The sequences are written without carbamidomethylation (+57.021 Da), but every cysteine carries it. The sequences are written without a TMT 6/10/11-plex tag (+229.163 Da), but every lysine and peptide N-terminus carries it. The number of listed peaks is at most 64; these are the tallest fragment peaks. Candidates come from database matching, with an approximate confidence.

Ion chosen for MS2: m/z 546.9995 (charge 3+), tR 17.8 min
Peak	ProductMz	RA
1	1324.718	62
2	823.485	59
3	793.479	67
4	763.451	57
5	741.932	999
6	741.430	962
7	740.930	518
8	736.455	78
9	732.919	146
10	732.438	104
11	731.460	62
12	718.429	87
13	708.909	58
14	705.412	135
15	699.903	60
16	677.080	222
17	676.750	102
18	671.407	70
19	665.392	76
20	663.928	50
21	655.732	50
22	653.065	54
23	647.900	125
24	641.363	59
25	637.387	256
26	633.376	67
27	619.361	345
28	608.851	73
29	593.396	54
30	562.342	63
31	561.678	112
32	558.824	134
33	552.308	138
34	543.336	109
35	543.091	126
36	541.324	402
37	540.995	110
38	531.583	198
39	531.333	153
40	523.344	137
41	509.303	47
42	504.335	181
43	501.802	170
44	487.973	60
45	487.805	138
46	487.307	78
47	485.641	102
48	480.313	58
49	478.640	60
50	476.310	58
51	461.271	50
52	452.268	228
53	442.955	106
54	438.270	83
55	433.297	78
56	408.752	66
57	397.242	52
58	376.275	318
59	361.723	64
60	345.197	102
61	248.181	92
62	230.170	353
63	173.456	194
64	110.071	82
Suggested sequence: DKNSVNFK
P(correct): 0.99
PTMs: only the fixed ones
Formula: C65[13C]12H126N15[15N]3O20
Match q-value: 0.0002
Assigned peaks: 376.28 = y1+, 523.34 = y2+, 637.39 = y3+, 736.46 = y4+, 823.49 = y5+, 647.90 = y7++, 345.20 = b1+, 408.75 = b3++, 452.27 = b4++, 501.80 = b5++, 558.82 = b6++, 541.00 = p-H2O+++, 541.32 = p-NH3+++, 230.17 = cleaved tag

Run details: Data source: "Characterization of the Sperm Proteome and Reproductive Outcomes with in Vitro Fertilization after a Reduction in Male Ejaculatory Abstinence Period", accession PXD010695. Species sampled: Homo sapiens. The proteins had been digested by trypsin. Run on Orbitrap Fusion, fragmented with HCD.